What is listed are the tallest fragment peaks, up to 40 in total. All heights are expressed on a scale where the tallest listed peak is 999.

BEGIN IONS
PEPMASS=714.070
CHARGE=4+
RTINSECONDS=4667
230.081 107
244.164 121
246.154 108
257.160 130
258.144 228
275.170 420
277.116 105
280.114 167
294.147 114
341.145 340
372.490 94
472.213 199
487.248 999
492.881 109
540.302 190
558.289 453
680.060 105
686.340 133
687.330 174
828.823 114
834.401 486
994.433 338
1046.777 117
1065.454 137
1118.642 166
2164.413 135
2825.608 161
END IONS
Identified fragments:
y2 +QK 275.170
y4 +PD 487.248
y5 +A 558.289
y6 +E 687.330
y7 +F 834.401
y8 +C(+57.02) 994.433
y9 +A 1065.454
b6 686.340
y2-18 257.160
y2-17 258.144
internal-FE 277.116
internal-PDQ 341.145
Plausible peptides:
1. SVEDVRPHHTDANNQSAC(+57.02)FEAPDQK with an M+1 precursor - 40%
2. SVEDVRPHHTDANN(+0.98)QSAC(+57.02)FEAPDQK - 20%
3. SVEDVRPHHTDAN(+0.98)NQSAC(+57.02)FEAPDQK - 20%
4. SVEDVRPHHTDANNQ(+0.98)SAC(+57.02)FEAPDQK - 10%
Source protein: Protein PRRC2C (PRRC2C, Q9Y520)

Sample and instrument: In terms of species, the sample is from Homo sapiens. Recorded for this sample: material: eutopic endometrial stromal cells; clinical group: control (no endometriosis); method: SILAC spike-in standard, Q Exactive LC-MS/MS. enzyme=trypsin. Fragmentation | HCD.